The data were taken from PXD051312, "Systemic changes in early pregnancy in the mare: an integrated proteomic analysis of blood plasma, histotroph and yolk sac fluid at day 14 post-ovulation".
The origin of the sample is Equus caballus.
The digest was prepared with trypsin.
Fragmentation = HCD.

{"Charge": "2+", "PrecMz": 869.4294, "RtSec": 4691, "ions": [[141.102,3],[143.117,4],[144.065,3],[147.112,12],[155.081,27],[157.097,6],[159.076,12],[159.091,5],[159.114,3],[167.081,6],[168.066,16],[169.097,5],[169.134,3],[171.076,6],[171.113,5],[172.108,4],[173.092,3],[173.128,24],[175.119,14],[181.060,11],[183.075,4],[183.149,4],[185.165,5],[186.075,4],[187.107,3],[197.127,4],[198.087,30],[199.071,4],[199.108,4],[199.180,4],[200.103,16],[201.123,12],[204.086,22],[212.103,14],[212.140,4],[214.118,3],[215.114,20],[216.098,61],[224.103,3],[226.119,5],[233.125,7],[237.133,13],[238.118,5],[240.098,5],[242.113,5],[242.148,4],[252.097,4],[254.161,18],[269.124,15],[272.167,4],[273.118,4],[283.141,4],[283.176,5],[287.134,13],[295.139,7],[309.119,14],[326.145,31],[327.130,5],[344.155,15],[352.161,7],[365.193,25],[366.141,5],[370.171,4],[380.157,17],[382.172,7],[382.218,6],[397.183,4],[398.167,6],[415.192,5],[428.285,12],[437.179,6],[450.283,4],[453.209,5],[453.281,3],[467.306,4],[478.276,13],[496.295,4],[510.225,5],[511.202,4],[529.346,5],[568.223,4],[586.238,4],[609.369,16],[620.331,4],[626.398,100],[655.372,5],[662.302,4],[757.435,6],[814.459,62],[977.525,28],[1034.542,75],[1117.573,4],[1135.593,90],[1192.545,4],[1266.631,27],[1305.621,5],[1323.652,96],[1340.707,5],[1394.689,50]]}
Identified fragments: 529.346 is y4+, 626.398 is y5+ +P, 757.435 is y6+ +M, 814.459 is y7+ +G, 977.525 is y8+ +Y, 1034.542 is y9+ +G, 1135.593 is y10+ +T, 1266.631 is y11+ +M, 1323.652 is y12+ +G, 1394.689 is y13+ +A, 216.098 is b3+ +GAS, 344.155 is b4+ +Q, 415.192 is b5+ +A, 609.369 is y5-NH3+, 1117.573 is y10-H2O+, 198.087 is b3-H2O+, 326.145 is b4-H2O+, 327.130 is b4-NH3+, 397.183 is b5-H2O+, 398.167 is b5-NH3+, 159.076 is int. AS, 172.108 is int. QA-CO, 200.103 is int. QA, 242.148 is int. QI, 254.161 is int. PR, 269.124 is int. ASQ-H2O, 287.134 is int. ASQ, 382.218 is int. PRQ
Proposed sequence: GASQAGMTGYGMPRQIL (fairly confident)
Modified residues: none
Monoisotopic mass: 1736.8338 Da
Intensity explained: 61%
Cleavages seen: 11 of 16
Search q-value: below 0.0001
Measured neutral mass: 1736.844 Da
Stretches of unproven order: G1-S3, R14-L17